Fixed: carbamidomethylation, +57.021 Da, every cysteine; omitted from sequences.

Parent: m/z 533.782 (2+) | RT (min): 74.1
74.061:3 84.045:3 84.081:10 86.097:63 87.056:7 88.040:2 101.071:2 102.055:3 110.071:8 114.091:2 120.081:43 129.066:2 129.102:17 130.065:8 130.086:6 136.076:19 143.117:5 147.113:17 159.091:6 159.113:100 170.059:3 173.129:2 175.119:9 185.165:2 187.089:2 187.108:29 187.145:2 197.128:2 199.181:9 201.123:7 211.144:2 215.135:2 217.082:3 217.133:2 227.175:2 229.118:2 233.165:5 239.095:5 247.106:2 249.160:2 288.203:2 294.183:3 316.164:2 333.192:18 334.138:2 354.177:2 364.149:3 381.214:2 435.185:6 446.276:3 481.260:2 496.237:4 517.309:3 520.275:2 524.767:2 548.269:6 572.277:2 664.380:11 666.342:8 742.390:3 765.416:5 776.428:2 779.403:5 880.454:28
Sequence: SVTDFALWK
Reliability: 99%
Modified residues: none | Molecular formula: C51H75N11O14 | Calculated monoisotopic mass: 1065.5495 Da | Share of listed intensity explained: 72% | Precursor neutral mass: 1065.549 Da | Order not fixed by the main ion series: S1-V2
Labelled peaks:
* 74.061 = imm T
* 84.081 = imm K-17
* 86.097 = imm L/I
* 88.040 = imm D
* 120.081 = imm F
* 129.102 = y1-18
* 130.086 = y1-17
* 147.113 = y1
* 159.091 = imm W
* 159.113 = a2
* 173.129 = int. VT-28
* 187.108 = b2
* 201.123 = int. VT
* 217.082 = int. TD
* 316.164 = y2-17
* 333.192 = y2
* 334.138 = int. DFA
* 364.149 = int. TDF
* 435.185 = int. TDFA
* 446.276 = y3
* 481.260 = y8-18^2
* 517.309 = y4
* 664.380 = y5
* 779.403 = y6
* 880.454 = y7

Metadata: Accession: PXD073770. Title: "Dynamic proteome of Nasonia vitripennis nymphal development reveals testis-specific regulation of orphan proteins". Material from Nasonia vitripennis was analysed. Digestion enzyme: trypsin. Source instrument: Q Exactive HF.